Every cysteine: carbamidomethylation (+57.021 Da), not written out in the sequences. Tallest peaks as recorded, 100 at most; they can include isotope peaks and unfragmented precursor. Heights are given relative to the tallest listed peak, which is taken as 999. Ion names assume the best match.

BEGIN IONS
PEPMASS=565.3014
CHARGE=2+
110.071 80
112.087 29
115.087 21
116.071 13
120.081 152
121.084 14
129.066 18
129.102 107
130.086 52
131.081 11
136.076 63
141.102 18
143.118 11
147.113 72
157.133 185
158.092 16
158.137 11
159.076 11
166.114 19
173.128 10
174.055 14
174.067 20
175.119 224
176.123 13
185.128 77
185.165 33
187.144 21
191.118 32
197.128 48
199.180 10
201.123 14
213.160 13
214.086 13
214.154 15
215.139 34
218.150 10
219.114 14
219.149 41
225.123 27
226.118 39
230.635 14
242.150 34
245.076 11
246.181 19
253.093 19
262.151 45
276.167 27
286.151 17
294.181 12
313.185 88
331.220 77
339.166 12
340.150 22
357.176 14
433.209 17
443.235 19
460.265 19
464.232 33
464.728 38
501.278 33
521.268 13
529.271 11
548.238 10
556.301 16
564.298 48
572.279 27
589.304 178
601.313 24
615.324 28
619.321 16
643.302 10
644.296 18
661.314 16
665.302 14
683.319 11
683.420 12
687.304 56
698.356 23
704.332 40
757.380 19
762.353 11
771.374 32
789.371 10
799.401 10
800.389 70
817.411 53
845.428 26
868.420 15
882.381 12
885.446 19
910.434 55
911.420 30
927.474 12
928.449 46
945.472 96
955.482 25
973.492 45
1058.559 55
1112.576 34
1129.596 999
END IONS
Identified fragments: y1+ +R 175.119 | y2+ +R 331.220 | y3+ +E 460.265 | y4+ +E 589.304 | y5+ +D 704.332 | y6+ +L 817.411 | y7+ +Q 945.472 | y8+ +L 1058.559 | b2+ +AL 185.128 | b3+ +Q 313.185 | b8+ 955.482 | y1-NH3+ 158.092 | y3-NH3+ 443.235 | y4-NH3+ 572.279 | y4-H2O++ 286.151 | y5-NH3+ 687.304 | y6-H2O+ 799.401 | y6-NH3+ 800.389 | y7-NH3+ 928.449 | y7-H2O++ 464.232 | y7-NH3++ 464.728 | y8-NH3++ 521.268 | a2+ 157.133 | precursor-H2O++ 556.301 | precursor+ 1129.596 | int. QLD 357.176 | R-NH3 immonium 112.087 | a2+ isotope 158.137 | y1+ isotope 176.123
Best candidate: ALQLDEERR 0.99
Modified residues: none | Elemental formula: C46H80N16O17 | Error: -0.4 ppm | Matched intensity: 57% | Peptide ends: one end was not made by the enzyme | Residues the ladder does not order: none

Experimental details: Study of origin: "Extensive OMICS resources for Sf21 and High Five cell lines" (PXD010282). The study covers Spodoptera frugiperda and Trichoplusia ni. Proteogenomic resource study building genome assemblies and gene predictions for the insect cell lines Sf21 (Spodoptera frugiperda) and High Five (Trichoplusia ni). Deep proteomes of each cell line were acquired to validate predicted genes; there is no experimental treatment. Recorded for this sample: strain: Sf21; material: cells; extract: tryptic peptides, high pH reversed-phase prefractionated; method: MaxQuant Andromeda peak list, HCD FTMS. Protease for the digest: trypsin. Fragment peaks have been charge-reduced to 1+ wherever their charge could be determined.